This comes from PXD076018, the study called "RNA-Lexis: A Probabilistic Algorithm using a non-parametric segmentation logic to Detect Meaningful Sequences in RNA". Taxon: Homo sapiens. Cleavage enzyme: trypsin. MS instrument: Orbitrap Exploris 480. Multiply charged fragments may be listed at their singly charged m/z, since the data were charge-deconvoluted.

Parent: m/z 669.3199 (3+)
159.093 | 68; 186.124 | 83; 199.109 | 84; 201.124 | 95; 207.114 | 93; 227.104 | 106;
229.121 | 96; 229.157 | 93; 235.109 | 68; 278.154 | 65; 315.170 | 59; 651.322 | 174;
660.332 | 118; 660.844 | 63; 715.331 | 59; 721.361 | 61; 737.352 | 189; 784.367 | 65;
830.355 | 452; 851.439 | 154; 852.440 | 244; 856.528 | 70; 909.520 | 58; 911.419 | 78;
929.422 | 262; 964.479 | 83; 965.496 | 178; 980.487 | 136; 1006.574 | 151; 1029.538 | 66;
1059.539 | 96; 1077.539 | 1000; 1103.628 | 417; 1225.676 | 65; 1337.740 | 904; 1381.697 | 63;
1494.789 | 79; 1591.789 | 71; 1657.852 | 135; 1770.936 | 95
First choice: K(+57.02)EVEGDDVPESIMLEMK
Conf.: 50%
Alternatives: (+57.02)-KEVEGDDVPESIMLEMK (35%)
Source protein: Heterogeneous nuclear ribonucleoprotein U-like protein 2 (HNRNPUL2, Q1KMD3)
Protein's organism: Homo sapiens
Measured neutral mass: 2004.938 Da
Ions assigned, assuming the first:
159.093 | 68 [?]; 186.124 | 83 [?]; 199.109 | 84 [b3-17(2+)]; 201.124 | 95 [internal-SI]; 207.114 | 93 [?]; 227.104 | 106 [internal-PE];
229.121 | 96 [internal-EV]; 229.157 | 93 [?]; 235.109 | 68 [?]; 278.154 | 65 [y2]; 315.170 | 59 [b2]; 651.322 | 174 [y5];
660.332 | 118 [?]; 660.844 | 63 [?]; 715.331 | 59 [b6]; 721.361 | 61 [?]; 737.352 | 189 [?]; 784.367 | 65 [?];
830.355 | 452 [b7]; 851.439 | 154 [y7]; 852.440 | 244 [?]; 856.528 | 70 [?]; 909.520 | 58 [?]; 911.419 | 78 [b8-18];
929.422 | 262 [b8]; 964.479 | 83 [?]; 965.496 | 178 [?]; 980.487 | 136 [y8]; 1006.574 | 151 [?]; 1029.538 | 66 [?];
1059.539 | 96 [y9-18]; 1077.539 | 1000 [y9]; 1103.628 | 417 [?]; 1225.676 | 65 [?]; 1337.740 | 904 [?]; 1381.697 | 63 [?];
1494.789 | 79 [?]; 1591.789 | 71 [?]; 1657.852 | 135 [?]; 1770.936 | 95 [?]